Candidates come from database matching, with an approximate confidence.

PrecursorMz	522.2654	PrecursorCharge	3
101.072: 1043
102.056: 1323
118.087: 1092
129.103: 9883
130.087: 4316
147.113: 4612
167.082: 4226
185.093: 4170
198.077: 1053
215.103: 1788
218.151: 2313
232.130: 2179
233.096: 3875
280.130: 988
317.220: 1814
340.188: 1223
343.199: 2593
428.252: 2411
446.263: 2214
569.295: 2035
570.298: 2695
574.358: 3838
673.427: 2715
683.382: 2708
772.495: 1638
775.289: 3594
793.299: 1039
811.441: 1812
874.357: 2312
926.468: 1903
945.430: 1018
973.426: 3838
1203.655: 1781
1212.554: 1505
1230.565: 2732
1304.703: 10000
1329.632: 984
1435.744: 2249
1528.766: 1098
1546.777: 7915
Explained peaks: y1+ = 147.113; y2+ = 218.151; y3+ = 317.220; y4+ = 446.263; y5+ = 574.358; y6+ = 673.427; y7+ = 772.495; y10+ = 1203.655; y11+ = 1304.703; y12+ = 1435.744; b6+ = 793.299; y1-H2O+ = 129.103; y1-NH3+ = 130.087; y4-H2O+ = 428.252; b6-H2O+ = 775.289; b7-H2O+ = 874.357; b8-H2O+ = 973.426; b10-H2O+ = 1230.565; b11-H2O+ = 1329.632; a1+ = 102.056; a2+ = 233.096; internal DV = 215.103
Best candidate: EMTC[+57.0215]RDVVKEVAK (0.99)
Modifications: carbamidomethylation on C4
Theoretical neutral mass: 1563.7749 Da
Bonds covered: 10 of 12
Source protein: Proteasome subunit alpha type-3 (Psma3, O70435)
Protein positions: 184-196
Organism: Mus musculus
Measured neutral mass: 1563.774 Da
Order taken from the database: C4-D6

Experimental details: Source species: Mus musculus. Digestion of the proteins employed trypsin. Mass spectrometer: Q Exactive HF. Where isotope peaks gave a fragment's charge, it was converted to its singly charged m/z.